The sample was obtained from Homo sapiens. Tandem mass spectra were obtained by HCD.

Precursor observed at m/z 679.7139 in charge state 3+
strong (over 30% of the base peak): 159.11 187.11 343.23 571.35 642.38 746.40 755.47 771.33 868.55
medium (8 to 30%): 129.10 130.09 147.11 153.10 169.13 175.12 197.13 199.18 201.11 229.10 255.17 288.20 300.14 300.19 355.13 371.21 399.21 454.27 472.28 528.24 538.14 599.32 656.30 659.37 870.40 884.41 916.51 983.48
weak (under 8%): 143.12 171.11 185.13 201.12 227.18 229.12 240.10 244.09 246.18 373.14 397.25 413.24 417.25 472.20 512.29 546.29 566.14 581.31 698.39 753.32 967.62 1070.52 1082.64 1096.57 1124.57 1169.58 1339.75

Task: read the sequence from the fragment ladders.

The precursor at m/z 679.7139, charge 3+, has a neutral mass of 2036.120 Da.

y series | from C-terminus | start H2O + H+ (19.018):
y1 147.11: +128.09 = K
y2 246.18: +99.07 = V
y3 343.23: +97.05 = P
y4 472.28: +129.05 = E
y5 571.35: +99.07 = V
y6 642.38: +71.03 = A
y7 755.47: +113.09 = L/I
y8 868.55: +113.08 = L/I
y9 967.62: +99.07 = V
y10 1082.64: +115.02 = D
y12 1339.75: +257.11 = a gap that could be A + W, or E + Q
Gap between the last y ion and the whole peptide (MH+): 697.38 = a gap, left open

b series | from N-terminus | start H+ (1.007):
b2 187.11: +186.10 = a gap that could be S + V
b3 300.19: +113.08 = L/I
b ion 599.32: +299.13 = a gap, left open
b ion 698.39: +99.07 = V
b ion 1070.52: +372.13 = a gap, left open
b ion 1169.58: +99.06 = V

The steps fix [gap 186.10]L[gap 299.13]V[gap 257.11]DVLLAVEPVK, where a mass stands for residues that they leave open. I and L are not distinguished.

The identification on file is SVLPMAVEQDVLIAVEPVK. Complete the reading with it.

SV accounts for the 186.10 gap (calc. 186.100).
PMA accounts for the 299.13 gap (calc. 299.130).
EQ accounts for the 257.11 gap (calc. 257.101).
Peptide mass: 2036.123 Da (calculated).

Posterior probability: 99%
Ion assignments:
129.10 → y1-H2O
130.09 → y1-NH3
143.12 → internal AV-CO
147.11 → y1
159.11 → a2
169.13 → internal PV-CO
171.11 → internal AV
185.13 → internal IA
187.11 → b2
197.13 → internal PV
199.18 → internal LI-CO
201.11 → internal PM-CO
201.12 → internal VE-CO
227.18 → internal LI
229.10 → internal PM
229.12 → internal VE
244.09 → internal QD
246.18 → y2
300.14 → internal PMA
300.19 → b3
343.23 → y3
355.13 → internal EQD-H2O
373.14 → internal EQD
399.21 → internal PMAV
413.24 → internal IAVE
454.27 → y4-H2O
472.20 → internal VEQD
472.28 → y4
571.35 → y5
581.31 → b6-H2O
599.32 → b6
642.38 → y6
656.30 → internal PMAVEQ
698.39 → b7
755.47 → y7
868.55 → y8
967.62 → y9
1070.52 → b10
1082.64 → y10
1169.58 → b11
1339.75 → y12